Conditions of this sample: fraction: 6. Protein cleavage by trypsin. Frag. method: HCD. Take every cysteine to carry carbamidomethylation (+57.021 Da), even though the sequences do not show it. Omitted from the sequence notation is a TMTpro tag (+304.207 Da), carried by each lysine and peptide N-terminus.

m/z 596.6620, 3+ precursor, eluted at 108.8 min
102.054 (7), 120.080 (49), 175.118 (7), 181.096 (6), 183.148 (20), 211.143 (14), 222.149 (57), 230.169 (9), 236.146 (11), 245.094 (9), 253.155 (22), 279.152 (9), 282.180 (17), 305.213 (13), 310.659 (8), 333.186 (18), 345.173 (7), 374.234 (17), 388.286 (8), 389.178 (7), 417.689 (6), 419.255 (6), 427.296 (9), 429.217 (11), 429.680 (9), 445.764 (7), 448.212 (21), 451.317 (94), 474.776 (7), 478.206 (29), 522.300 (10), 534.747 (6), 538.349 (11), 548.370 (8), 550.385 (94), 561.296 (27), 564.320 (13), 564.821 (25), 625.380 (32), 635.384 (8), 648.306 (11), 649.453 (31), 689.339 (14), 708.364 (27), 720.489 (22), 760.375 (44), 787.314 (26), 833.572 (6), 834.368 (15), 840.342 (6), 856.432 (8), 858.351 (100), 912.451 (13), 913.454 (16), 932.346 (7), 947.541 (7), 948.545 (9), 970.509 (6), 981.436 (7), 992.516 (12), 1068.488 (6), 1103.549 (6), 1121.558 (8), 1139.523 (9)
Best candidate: S(ph)EADAPLAVVK
Confidence in the match: near certain, 99%
Mods: phosphorylation on S1 | Elemental formula: C64[13C]14H133N14[15N]4O26P | Calculated monoisotopic mass: 1786.9727 Da | Explained intensity: 42% | Cleavages seen: 7 of 10 | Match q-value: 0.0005 | Measured neutral mass: 1786.964 Da | Specificity: one end was not made by the enzyme | Order not fixed by the main ion series: S1-D4
Peak assignments:
102.054 7 imm(E)
120.080 49 ?
175.118 7 ?
181.096 6 ?
183.148 20 ?
211.143 14 ?
222.149 57 ?
230.169 9 ?
236.146 11 ?
245.094 9 ?
253.155 22 ?
279.152 9 ?
282.180 17 int APL
305.213 13 intact tag
310.659 8 ?
333.186 18 ?
345.173 7 ?
374.234 17 ?
388.286 8 ?
389.178 7 ?
417.689 6 ?
419.255 6 ?
427.296 9 ?
429.217 11 ?
429.680 9 ?
445.764 7 ?
448.212 21 ?
451.317 94 y1
474.776 7 ?
478.206 29 ?
522.300 10 ?
534.747 6 ?
538.349 11 ?
548.370 8 ?
550.385 94 y2
561.296 27 ?
564.320 13 ?
564.821 25 ?
625.380 32 ?
635.384 8 ?
648.306 11 ?
649.453 31 y3
689.339 14 b4-H3PO4
708.364 27 ?
720.489 22 y4
760.375 44 b5-H3PO4
787.314 26 b4
833.572 6 y5
834.368 15 ?
840.342 6 b5-H2O
856.432 8 ?
858.351 100 b5
912.451 13 ?
913.454 16 ?
932.346 7 ?
947.541 7 ?
948.545 9 ?
970.509 6 b7-H3PO4
981.436 7 ?
992.516 12 ?
1068.488 6 b7
1103.549 6 ?
1121.558 8 ?
1139.523 9 b8